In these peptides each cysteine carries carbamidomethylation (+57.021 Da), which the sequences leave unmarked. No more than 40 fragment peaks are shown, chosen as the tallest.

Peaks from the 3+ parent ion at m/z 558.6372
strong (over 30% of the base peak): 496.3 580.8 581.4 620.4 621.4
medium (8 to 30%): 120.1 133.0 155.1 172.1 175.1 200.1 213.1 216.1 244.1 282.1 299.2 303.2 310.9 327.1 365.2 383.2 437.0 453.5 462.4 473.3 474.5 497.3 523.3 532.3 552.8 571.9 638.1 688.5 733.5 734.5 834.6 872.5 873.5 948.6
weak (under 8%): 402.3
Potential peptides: {"QAVTNPDNTIFAVKR": "99%"}
Mods: none
Molecular formula: C73H120N22O23
Calculated mass: 1672.8897 Da
Matched intensity: 70%
Bonds covered: 13 of 14
Stretches of unproven order: Q1-A2
Explained peaks: 120.1: immonium F | 172.1: a2 | 175.1: y1 | 200.1: b2 | 282.1: b3-17 | 299.2: b3 | 303.2: y2 | 383.2: b4-17 | 402.3: y3 | 462.4: b9-18^2 | 473.3: y4 | 496.3: b5-18 | 523.3: y9-18^2 | 532.3: y9^2 | 552.8: precursor-18^3 | 571.9: y10-18^2 | 580.8: y10^2 | 620.4: y5 | 621.4: y5 M+1 | 638.1: y11^2 | 688.5: y12^2 | 733.5: y6 | 734.5: y6 M+1 | 834.6: y7 | 948.6: y8

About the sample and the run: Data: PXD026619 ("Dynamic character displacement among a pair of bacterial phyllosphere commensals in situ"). Organisms in this study: Rhizobium sp. Leaf68 and Sphingomonas sp. Leaf257. The protease used was trypsin. The fragmentation method was HCD, and the measurements were made on Orbitrap Fusion. Fragment masses are of low resolution, good to about 0.5 m/z.